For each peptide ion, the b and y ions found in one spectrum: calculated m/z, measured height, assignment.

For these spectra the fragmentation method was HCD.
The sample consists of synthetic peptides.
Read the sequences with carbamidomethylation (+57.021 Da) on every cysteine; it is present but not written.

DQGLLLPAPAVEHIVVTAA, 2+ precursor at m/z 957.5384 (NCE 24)
'244.0928': 50 [b2]
'262.1397': 50 [y3]
'301.1143': 130 [b3]
'361.2082': 40 [y4]
'414.1983': 260 [b4]
'527.2824': 480 [b5]
'637.8588': 40 [y13 2+]
'640.3665': 799 [b6]
'694.4008': 30 [y14 2+]
'710.4196': 20 [y7]
'737.4192': 20 [b7]
'777.4379': 20 [b15 2+]
'808.4564': 60 [b8]
'826.9722': 90 [b16 2+]
'835.9956': 30 [y17 2+]
'839.4622': 20 [y8]
'877.4960': 70 [b17 2+]
'913.0145': 90 [b18 2+]
'1106.6205': 110 [y11]
'1177.6576': 30 [y12]
'1274.7103': 999 [y13]
'1387.7944': 130 [y14]
'1500.8784': 40 [y15]
'1553.8687': 10 [b15]

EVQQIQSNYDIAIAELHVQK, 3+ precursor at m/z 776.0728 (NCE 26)
'753.4254': 285 [y6]
'757.4041': 428 [y13 2+]
'800.9201': 571 [y14 2+]
'824.4625': 571 [y7]
'864.9494': 999 [y15 2+]
'921.4915': 856 [y16 2+]
'937.5466': 428 [y8]
'976.9893': 428 [b17 2+]
'985.5208': 571 [y17 2+]
'1008.5837': 571 [y9]

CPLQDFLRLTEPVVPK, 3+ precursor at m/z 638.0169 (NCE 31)
'147.1128': 120 [y1]
'244.1656': 999 [y2]
'258.0907': 50 [b2]
'343.2340': 70 [y3]
'371.1747': 200 [b3]
'499.2333': 40 [b4]
'515.7606': 30 [b8 2+]
'539.3552': 50 [y5]
'572.3026': 30 [b9 2+]
'614.2603': 10 [b5]
'622.8264': 30 [b10 2+]
'649.8952': 60 [y11 2+]
'687.3477': 200 [b11 2+]
'707.4086': 120 [y12 2+]
'735.8741': 180 [b12 2+]
'769.4454': 10 [y7]
'771.4379': 220 [y13 2+]
'785.4083': 150 [b13 2+]
'827.9800': 170 [y14 2+]
'874.4128': 10 [b7]
'876.5063': 70 [y15 2+]
'1373.6882': 50 [b11]

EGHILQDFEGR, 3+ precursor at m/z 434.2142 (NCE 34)
'175.1190': 270 [y1]
'232.1404': 989 [y2]
'254.6293': 20 [y4 2+]
'324.1302': 799 [b3]
'361.1830': 999 [y3]
'437.2143': 330 [b4]
'508.2514': 629 [y4]
'550.2984': 200 [b5]
'623.2784': 569 [y5]
'678.3569': 20 [b6]
'751.3369': 70 [y6]
'793.3839': 70 [b7]

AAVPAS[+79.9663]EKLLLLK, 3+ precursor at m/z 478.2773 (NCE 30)
'143.0815': 300 [b2]
'147.1128': 160 [y1]
'242.1499': 110 [b3]
'260.1969': 130 [y2]
'373.2809': 50 [y3]
'486.3650': 50 [y4]
'512.2961': 10 [y8 2+]
'596.3411': 999 [y10 2+]
'599.4490': 40 [y5]
'645.8752': 220 [y11 2+]
'681.3938': 20 [y12 2+]
'727.5440': 30 [y6]
'856.5866': 20 [y7]
'1023.5850': 20 [y8]

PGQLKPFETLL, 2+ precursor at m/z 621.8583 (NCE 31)
'132.1019': 250 [y1]
'155.0815': 190 [b2]
'245.1860': 290 [y2]
'283.1401': 859 [b3]
'346.2336': 80 [y3]
'396.2242': 509 [b4]
'499.7689': 539 [b9 2+]
'524.3191': 450 [b5]
'556.3110': 230 [b10 2+]
'621.3719': 150 [b6]
'719.3974': 190 [y6]
'768.4403': 110 [b7]
'847.4924': 210 [y7]
'897.4828': 280 [b8]
'998.5306': 999 [b9]
'1111.6146': 170 [b10]
'1145.6565': 130 [y10]

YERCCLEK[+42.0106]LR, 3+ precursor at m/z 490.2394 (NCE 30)
'175.1190': 270 [y1]
'288.2030': 180 [y2]
'293.1132': 40 [b2]
'305.1261': 30 [b4 2+]
'385.1414': 140 [b5 2+]
'458.3085': 500 [y3]
'587.3511': 939 [y4]
'588.8024': 569 [y8 2+]
'653.3237': 999 [y9 2+]
'700.4352': 180 [y5]
'769.2756': 260 [b5]
'882.3597': 30 [b6]
'1020.4965': 30 [y7]

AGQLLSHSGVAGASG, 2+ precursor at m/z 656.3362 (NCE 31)
'129.0659': 150 [b2]
'163.0713': 999 [y2]
'234.1084': 100 [y3]
'257.1244': 460 [b3]
'291.1299': 80 [y4]
'362.1670': 130 [y5]
'370.2085': 180 [b4]
'426.2221': 40 [b9 2+]
'475.7563': 180 [b10 2+]
'511.2749': 190 [b11 2+]
'539.7856': 310 [b12 2+]
'575.3042': 50 [b13 2+]
'618.8202': 40 [b14 2+]
'707.3835': 70 [b7]
'742.3478': 60 [y9]
'794.4155': 80 [b8]
'829.3799': 170 [y10]
'851.4370': 300 [b9]
'942.4639': 160 [y11]
'950.5054': 539 [b10]
'1021.5425': 380 [b11]
'1055.5480': 180 [y12]
'1078.5640': 390 [b12]
'1149.6011': 300 [b13]

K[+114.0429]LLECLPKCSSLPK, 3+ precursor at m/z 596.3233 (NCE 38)
'147.1128': 190 [y1]
'244.1656': 999 [y2]
'356.2292': 100 [b2]
'357.2496': 40 [y3]
'410.2233': 20 [y7 2+]
'444.2816': 20 [y4]
'458.7497': 140 [y8 2+]
'469.3133': 100 [b3]
'515.2917': 20 [y9 2+]
'531.3137': 50 [y5]
'595.3070': 90 [y10 2+]
'598.3559': 70 [b4]
'659.8283': 100 [y11 2+]
'691.3444': 140 [y6]
'715.8602': 10 [b11 2+]
'716.3704': 230 [y12 2+]
'758.3865': 70 [b5]
'772.9124': 80 [y13 2+]
'819.4393': 70 [y7]
'871.4706': 80 [b6]
'916.4921': 480 [y8]
'1029.5762': 50 [y9]
'1189.6068': 60 [y10]
'1318.6494': 20 [y11]

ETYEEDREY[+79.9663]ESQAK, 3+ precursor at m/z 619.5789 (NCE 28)
'147.1128': 100 [y1]
'218.1499': 130 [y2]
'231.0975': 40 [b2]
'433.2405': 110 [y4]
'545.7319': 160 [y8 2+]
'562.2831': 80 [y5]
'603.2454': 500 [y9 2+]
'667.7667': 839 [y10 2+]
'732.2880': 839 [y11 2+]
'805.3128': 180 [y6]
'813.8196': 999 [y12 2+]
'864.3434': 100 [y13 2+]
'934.3553': 30 [y7]

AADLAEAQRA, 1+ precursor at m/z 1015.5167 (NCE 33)
'143.0815': 20 [b2]
'246.1561': 40 [y2]
'258.1085': 60 [b3]
'371.1925': 130 [b4]
'442.2296': 110 [b5]
'574.2944': 30 [y5]
'645.3315': 40 [y6]
'770.3679': 30 [b8]
'926.4690': 280 [b9]
'944.4796': 999 [y9]

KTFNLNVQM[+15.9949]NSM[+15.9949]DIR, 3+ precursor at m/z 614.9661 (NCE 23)
'175.1190': 250 [y1]
'230.1499': 50 [b2]
'288.2030': 575 [y2]
'302.6763': 25 [b5 2+]
'319.1523': 75 [y5 2+]
'359.6978': 300 [b6 2+]
'376.1738': 100 [y6 2+]
'377.2183': 75 [b3]
'403.2299': 150 [y3]
'409.2320': 400 [b7 2+]
'449.6915': 375 [y7 2+]
'473.2613': 250 [b8 2+]
'491.2613': 125 [b4]
'513.7208': 649 [y8 2+]
'546.7789': 524 [b9 2+]
'550.2654': 325 [y4]
'563.2550': 350 [y9 2+]
'603.8004': 125 [b10 2+]
'620.2764': 275 [y10 2+]
'637.2974': 524 [y5]
'647.3165': 200 [b11 2+]
'676.8185': 75 [y11 2+]
'718.3882': 899 [b6]
'733.8400': 50 [y12 2+]
'751.3403': 899 [y6]
'778.3476': 175 [b13 2+]
'807.3741': 50 [y13 2+]
'817.4567': 724 [b7]
'834.8896': 50 [b14 2+]
'857.8980': 25 [y14 2+]
'898.3757': 999 [y7]
'945.5153': 400 [b8]
'1026.4343': 275 [y8]
'1092.5507': 75 [b9]

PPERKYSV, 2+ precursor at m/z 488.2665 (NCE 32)
'118.0863': 20 [y1]
'195.1128': 10 [b2]
'205.1183': 50 [y2]
'304.6794': 10 [b5 2+]
'386.2110': 40 [b6 2+]
'429.7271': 50 [b7 2+]
'439.7402': 509 [y7 2+]
'480.2565': 20 [b4]
'496.2766': 20 [y4]
'608.3515': 30 [b5]
'652.3777': 40 [y5]
'771.4148': 20 [b6]
'781.4203': 90 [y6]
'878.4730': 999 [y7]